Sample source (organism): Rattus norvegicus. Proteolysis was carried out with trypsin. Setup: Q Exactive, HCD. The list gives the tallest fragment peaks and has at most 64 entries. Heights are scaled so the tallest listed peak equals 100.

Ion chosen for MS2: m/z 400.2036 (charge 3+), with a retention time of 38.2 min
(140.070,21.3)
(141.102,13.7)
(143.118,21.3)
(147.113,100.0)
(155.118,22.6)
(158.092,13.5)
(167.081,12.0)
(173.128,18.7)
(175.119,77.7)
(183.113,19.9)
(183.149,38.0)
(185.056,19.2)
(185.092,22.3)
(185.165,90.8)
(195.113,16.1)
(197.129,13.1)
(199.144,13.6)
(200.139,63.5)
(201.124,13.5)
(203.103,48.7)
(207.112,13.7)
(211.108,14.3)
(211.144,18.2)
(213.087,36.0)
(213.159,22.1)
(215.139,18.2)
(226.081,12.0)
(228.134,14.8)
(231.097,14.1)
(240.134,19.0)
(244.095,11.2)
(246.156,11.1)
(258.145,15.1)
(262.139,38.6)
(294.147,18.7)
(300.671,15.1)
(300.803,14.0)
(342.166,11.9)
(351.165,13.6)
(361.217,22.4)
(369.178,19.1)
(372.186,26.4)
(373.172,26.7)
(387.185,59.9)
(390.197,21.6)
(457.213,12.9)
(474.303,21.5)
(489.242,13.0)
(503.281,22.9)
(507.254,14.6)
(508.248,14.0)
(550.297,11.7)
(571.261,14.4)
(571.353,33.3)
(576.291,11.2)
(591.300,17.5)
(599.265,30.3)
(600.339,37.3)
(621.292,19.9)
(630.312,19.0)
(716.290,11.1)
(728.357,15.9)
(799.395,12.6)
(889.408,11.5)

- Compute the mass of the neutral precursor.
  1197.589 Da, where the mass equals 3 times (m/z − 1.00728).

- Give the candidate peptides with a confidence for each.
  KEEPDPLQDK (confidence 0.99)

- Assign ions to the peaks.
  * 147.113 = y1
* 185.092 = b3-H2O²⁺
* 240.134 = b2-H2O
* 258.145 = b2
* 262.139 = y2
* 300.671 = y5²⁺
* 369.178 = b3-H2O
* 372.186 = y3-H2O
* 373.172 = y3-NH3
* 387.185 = b3
* 390.197 = y3
* 503.281 = y4
* 599.265 = b5
* 600.339 = y5

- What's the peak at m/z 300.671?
  You are looking at y5²⁺ at m/z 300.671, which corresponds to the last 5 residues (PLQDK), charge 2+.